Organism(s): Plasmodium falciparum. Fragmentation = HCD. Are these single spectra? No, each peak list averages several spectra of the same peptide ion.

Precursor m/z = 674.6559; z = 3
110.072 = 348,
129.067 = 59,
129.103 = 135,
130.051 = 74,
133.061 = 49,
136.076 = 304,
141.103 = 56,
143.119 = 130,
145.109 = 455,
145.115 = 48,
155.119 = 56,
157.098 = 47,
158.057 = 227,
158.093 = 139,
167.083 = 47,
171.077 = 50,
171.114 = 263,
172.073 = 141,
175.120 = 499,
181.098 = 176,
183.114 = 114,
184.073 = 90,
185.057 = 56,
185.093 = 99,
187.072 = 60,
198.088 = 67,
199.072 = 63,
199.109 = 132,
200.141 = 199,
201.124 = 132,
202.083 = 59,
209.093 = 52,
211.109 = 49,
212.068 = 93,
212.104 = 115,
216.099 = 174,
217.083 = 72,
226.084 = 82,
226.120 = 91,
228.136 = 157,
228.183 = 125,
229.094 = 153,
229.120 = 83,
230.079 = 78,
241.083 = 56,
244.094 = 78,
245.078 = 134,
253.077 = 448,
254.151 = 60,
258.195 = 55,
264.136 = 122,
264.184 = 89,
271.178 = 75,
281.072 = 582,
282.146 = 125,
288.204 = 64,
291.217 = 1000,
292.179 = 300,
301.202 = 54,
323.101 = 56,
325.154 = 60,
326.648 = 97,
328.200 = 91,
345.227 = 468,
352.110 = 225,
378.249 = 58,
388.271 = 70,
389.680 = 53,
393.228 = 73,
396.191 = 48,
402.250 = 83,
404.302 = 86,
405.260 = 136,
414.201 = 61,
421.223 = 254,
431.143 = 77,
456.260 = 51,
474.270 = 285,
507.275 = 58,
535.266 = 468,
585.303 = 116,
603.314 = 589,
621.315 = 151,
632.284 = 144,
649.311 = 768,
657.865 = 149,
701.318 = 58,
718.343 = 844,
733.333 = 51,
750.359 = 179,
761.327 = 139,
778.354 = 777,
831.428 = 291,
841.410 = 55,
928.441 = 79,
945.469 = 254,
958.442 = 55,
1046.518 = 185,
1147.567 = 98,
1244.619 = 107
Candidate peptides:
#1 (+144.10)-FENNEPTTNIDEEGIR | 99%
Intensity explained: 62%; Order taken from the database: none
Peak labels: 143.12 = GI-CO internal, 145.11 = intact tag, 158.09 = y1-NH3, 171.11 = GI internal, 175.12 = y1, 181.10 = PT-H2O internal, 187.07 = EG internal, 198.09 = TN-H2O internal, 199.11 = PT internal, 200.14 = NI-CO internal, 201.12 = ID-CO internal, 216.10 = TN internal, 217.08 = DE-CO internal, 226.08 = EN-H2O internal, 228.14 = NI internal, 229.09 = NN internal, 229.12 = ID internal, 244.09 = EN internal, 245.08 = DE internal, 264.18 = a1, 271.18 = y2-NH3, 288.20 = y2, 292.18 = b1, 328.20 = y3-NH3, 345.23 = y3, 393.23 = a2, 414.20 = PTTN internal, 421.22 = b2, 431.14 = DEEG internal, 456.26 = y4-H2O, 474.27 = y4, 507.28 = a3, 535.27 = b3, 585.30 = y5-H2O, 603.31 = y5, 621.32 = a4, 632.28 = b4-NH3, 649.31 = b4, 701.32 = y6-NH3, 718.34 = y6, 750.36 = a5, 761.33 = b5-NH3, 778.35 = b5, 831.43 = y7, 928.44 = y8-NH3, 945.47 = y8, 958.44 = b7-H2O, 1046.52 = y9, 1147.57 = y10, 1244.62 = y11